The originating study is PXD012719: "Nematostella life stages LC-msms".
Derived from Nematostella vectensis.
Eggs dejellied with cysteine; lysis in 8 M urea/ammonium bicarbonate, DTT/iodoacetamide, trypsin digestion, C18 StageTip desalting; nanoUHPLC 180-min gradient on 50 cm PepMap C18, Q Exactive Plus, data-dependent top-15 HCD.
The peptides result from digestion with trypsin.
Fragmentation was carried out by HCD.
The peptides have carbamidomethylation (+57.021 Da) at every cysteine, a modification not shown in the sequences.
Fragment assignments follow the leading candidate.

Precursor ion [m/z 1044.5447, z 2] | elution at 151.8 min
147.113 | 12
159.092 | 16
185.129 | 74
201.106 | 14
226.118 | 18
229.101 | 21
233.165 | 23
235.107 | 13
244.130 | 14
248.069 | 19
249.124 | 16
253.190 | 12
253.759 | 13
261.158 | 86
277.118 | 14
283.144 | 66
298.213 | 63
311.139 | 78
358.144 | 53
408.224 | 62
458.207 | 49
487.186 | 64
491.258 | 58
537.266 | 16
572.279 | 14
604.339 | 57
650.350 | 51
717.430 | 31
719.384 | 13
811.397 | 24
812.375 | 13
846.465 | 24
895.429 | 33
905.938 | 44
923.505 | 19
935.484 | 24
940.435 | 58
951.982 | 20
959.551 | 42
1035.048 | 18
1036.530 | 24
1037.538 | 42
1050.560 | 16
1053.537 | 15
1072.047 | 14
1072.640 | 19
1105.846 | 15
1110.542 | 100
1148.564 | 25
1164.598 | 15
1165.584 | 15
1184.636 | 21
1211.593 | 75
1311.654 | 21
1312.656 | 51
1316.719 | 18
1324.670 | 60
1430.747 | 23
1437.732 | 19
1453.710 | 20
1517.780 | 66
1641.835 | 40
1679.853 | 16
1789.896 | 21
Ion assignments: y4 491.258, y5 604.339, y6 717.430, y7 846.465, y8 959.551, y9 1072.640, y11 1316.719, y12 1430.747, y13 1517.780, b2 311.139, b3 458.207, y10-NH3 1184.636, y11-NH3^2+ 650.350, a2 283.144
Top hit: FYFLSNDELLEILSQTR - fairly confident
Molecular formula: C96H146N22O30
Mass error: +8.3 ppm
Intensity explained: 29%
Backbone bonds with an ion: 11 of 16
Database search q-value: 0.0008
Protein match: AAA+ ATPase domain-containing protein (NEMVEDRAFT_v1g175144, A7SWW2)
Residues: 957-973
Protein's organism: Nematostella vectensis
Neutral mass: 2087.075 Da
Order taken from the database: F1-Y2, D7-E8, S14-R17